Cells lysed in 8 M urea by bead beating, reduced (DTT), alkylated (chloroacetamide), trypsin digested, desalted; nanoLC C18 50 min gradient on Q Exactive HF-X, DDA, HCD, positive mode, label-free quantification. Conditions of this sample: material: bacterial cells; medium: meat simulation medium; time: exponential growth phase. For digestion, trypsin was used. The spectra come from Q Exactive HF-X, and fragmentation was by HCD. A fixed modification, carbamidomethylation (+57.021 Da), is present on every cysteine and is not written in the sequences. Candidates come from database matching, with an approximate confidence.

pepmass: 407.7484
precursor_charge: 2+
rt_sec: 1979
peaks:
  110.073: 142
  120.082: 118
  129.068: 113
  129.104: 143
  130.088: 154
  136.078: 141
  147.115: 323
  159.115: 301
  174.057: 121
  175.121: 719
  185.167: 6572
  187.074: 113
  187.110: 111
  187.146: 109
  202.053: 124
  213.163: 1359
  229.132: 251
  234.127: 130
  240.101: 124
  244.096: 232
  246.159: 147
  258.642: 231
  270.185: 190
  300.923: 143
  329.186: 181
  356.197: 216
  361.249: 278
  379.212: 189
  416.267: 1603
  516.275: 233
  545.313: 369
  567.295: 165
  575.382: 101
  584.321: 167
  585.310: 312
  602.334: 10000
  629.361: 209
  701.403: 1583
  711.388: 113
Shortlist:
* LVGEGIAR (99%)
Modifications: none
Theoretical neutral mass: 813.4709 Da
Order not shown by the fragments: G5-I6
Assigned peaks: y1+ (175.121) | a2+ (185.167) | internal GE (187.074) | b2+ (213.163) | y2-NH3+ (229.132) | internal GEG (244.096) | y2+ (246.159) | b3+ (270.185) | y4+ (416.267) | y5+ (545.313) | y6-H2O+ (584.321) | y6-NH3+ (585.310) | y6+ (602.334) | y7+ (701.403)